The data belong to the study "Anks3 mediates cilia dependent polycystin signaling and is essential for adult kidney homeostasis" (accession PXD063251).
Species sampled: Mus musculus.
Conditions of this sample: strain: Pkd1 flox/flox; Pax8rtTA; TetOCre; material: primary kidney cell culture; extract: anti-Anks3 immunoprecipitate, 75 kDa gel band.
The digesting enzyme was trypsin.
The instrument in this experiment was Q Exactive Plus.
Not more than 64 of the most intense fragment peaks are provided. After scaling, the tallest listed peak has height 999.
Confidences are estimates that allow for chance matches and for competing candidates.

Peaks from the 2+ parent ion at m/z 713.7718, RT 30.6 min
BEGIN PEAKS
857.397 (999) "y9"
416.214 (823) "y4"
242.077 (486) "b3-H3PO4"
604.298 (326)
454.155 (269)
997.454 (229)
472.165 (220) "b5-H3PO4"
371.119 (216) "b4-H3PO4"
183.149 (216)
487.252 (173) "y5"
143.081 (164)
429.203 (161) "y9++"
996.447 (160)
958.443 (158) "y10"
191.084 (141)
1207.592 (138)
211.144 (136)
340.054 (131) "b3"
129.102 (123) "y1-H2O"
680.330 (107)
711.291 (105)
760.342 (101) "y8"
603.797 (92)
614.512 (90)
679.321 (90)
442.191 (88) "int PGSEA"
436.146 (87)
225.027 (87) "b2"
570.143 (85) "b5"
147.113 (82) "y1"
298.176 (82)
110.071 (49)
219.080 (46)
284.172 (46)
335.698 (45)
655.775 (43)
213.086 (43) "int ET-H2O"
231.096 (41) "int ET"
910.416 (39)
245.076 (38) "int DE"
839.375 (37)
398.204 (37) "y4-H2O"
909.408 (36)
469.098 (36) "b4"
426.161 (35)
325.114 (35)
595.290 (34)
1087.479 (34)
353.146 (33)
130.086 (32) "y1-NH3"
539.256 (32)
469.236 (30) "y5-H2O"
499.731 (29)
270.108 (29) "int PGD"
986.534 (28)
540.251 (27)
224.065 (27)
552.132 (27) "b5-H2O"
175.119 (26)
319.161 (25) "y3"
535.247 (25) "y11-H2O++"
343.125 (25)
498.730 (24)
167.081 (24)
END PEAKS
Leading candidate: S(ph)GDETPGSEAPGDK
Probability: 0.95
Other contenders: -
Mods: phosphorylation on S1
Mass error: -0.5 ppm
Cleavages seen: 9 of 13
Precursor neutral mass: 1425.529 Da